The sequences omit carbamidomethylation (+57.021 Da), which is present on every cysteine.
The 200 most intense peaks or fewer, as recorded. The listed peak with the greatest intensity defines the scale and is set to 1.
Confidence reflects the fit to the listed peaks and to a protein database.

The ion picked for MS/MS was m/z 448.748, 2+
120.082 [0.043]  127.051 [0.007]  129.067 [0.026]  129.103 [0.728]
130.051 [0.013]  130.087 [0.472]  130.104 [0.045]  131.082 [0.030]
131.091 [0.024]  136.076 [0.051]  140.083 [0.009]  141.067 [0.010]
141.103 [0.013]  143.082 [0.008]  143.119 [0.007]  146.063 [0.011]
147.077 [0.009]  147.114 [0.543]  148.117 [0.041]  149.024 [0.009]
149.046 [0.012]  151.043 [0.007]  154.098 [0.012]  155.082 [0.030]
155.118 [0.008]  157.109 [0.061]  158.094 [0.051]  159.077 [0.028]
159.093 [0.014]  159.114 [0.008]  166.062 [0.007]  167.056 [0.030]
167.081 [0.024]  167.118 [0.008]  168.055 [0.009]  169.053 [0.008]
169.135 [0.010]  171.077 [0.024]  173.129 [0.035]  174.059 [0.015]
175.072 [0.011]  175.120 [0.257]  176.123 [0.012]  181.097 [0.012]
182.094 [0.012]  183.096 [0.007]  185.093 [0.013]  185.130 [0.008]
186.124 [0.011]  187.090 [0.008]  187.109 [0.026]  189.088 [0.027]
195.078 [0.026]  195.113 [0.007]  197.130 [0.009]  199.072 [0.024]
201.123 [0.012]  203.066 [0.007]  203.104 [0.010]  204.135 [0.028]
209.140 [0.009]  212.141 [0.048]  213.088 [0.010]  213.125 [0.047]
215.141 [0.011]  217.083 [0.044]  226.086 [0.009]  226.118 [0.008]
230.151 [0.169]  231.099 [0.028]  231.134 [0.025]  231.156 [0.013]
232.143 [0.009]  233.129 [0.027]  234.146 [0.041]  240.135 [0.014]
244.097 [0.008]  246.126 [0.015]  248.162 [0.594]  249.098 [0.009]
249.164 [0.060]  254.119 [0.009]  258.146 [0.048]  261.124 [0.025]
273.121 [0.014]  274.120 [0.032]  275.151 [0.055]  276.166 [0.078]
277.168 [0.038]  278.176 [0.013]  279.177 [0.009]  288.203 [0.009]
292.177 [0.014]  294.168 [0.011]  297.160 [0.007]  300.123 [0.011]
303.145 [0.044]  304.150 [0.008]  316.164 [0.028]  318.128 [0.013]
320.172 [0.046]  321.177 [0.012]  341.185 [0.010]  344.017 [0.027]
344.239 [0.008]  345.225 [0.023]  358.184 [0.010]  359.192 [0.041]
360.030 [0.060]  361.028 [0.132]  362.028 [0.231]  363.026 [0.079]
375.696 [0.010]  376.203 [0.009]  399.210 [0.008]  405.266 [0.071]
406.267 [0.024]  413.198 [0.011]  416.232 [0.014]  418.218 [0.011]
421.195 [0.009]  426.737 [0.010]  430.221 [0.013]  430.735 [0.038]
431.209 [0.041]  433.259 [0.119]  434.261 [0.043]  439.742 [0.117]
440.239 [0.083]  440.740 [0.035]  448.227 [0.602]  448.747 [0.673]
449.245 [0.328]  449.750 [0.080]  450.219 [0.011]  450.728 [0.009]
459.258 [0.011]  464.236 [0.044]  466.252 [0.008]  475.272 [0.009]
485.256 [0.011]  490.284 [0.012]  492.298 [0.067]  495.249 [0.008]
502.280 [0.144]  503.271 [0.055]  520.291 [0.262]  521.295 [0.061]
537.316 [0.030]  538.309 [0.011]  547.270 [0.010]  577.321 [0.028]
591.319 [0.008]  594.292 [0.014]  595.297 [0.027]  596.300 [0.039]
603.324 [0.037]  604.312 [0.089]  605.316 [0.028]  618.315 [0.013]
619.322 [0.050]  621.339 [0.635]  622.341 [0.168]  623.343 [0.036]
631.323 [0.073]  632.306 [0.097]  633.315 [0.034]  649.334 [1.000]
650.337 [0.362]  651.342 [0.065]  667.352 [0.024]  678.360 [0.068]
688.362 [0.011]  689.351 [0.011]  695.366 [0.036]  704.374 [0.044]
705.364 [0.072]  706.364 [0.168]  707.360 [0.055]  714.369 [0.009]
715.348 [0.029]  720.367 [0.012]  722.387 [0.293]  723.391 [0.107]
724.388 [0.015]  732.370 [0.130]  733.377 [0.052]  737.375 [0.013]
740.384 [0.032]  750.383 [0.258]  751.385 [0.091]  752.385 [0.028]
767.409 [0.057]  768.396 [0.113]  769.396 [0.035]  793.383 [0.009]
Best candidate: RYLSETK
ID confidence: 99%
PTMs: none | Calculated mass: 895.4763 Da | Explained intensity: 67%
Ions assigned: y1-H2O at 129.103, y1-NH3 at 130.087, y1-NH3 13C at 131.091, immonium Y at 136.076, y1 at 147.114, y1 13C at 148.117, int. LS-CO at 173.129, int. SE-CO at 189.088, int. SE-H2O at 199.072, int. LS at 201.123, int. ET-CO at 203.104, int. ET-H2O at 213.088, int. SE at 217.083, y2-H2O at 230.151, int. ET at 231.099, y2-NH3 at 231.134, y2-H2O 13C at 231.156, y2 at 248.162, y2 13C at 249.164, a2 at 292.177, b2-NH3 at 303.145, b2-NH3 13C at 304.150, b5-H2O++ at 316.164, b2 at 320.172, b2 13C at 321.177, y3-H2O at 359.192, b6++ at 375.696, a3 at 405.266, a3 13C at 406.267, b3-NH3 at 416.232, b3 at 433.259, b3 13C at 434.261, precursor-H2O++ at 439.742, precursor++ at 448.747, precursor++ 13C at 449.245, precursor++ 13C2 at 449.750, y4 at 464.236, a4 at 492.298, b4-H2O at 502.280, b4-NH3 at 503.271, b4 at 520.291, b4 13C at 521.295, y5 at 577.321, a5 at 621.339, a5 13C at 622.341, a5 13C2 at 623.343, b5-H2O at 631.323, b5-NH3 at 632.306, b5-NH3 13C at 633.315, b5 at 649.334, b5 13C at 650.337, b5 13C2 at 651.342, a6 at 722.387, a6 13C at 723.391, a6 13C2 at 724.388, b6-H2O at 732.370, b6-H2O 13C at 733.377, y6 at 740.384, b6 at 750.383, b6 13C at 751.385, b6 13C2 at 752.385

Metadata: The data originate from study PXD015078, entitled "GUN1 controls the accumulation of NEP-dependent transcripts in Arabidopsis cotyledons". Sample organism: Arabidopsis thaliana. Proteolysis was carried out with trypsin. Spectrometer: Q Exactive.